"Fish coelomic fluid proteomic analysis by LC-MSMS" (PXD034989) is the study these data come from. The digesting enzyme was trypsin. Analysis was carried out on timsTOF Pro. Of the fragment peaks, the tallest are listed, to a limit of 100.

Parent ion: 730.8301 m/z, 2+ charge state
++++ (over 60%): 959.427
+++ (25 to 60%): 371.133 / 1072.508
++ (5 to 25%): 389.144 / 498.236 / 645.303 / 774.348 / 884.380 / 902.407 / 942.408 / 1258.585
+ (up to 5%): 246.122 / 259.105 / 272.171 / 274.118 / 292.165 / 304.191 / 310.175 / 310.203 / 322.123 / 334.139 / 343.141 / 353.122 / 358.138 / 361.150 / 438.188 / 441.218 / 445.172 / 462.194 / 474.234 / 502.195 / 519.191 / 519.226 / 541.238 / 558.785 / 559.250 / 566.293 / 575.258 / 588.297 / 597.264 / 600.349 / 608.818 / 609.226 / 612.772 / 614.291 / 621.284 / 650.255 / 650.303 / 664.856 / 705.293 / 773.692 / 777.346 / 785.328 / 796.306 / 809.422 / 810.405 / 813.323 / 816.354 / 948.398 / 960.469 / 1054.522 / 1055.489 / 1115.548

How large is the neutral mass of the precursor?
1459.646 Da, found by subtracting 1.00728 from the m/z and multiplying the difference by 2.

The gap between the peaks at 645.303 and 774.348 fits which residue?
The peaks are 129.045 apart, matching glutamate (E) with residue mass 129.043.

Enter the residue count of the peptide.
Peptide length = 12 residues.

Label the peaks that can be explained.
y8 959.427
y9 1072.508
b3-H2O 371.133
y6 774.348
b3 389.144
y5 645.303
y4 498.236
y7 902.407
y10 1258.585
y8-NH3 942.408
y2 310.175
y3 441.218
y10-NH3^2+ 621.284
a3 361.150
int(SW) 274.118
b7 816.354
y9-NH3 1055.489
y2-H2O 292.165
b5-H2O 541.238
int(EFG) 334.139
int(GQEF) 462.194
b5 559.250
int(SW-CO) 246.122

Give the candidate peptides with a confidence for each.
  DSWIGQEFGMYK	confident

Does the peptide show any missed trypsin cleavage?
The peptide contains none.

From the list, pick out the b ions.
b3, b5 and b7.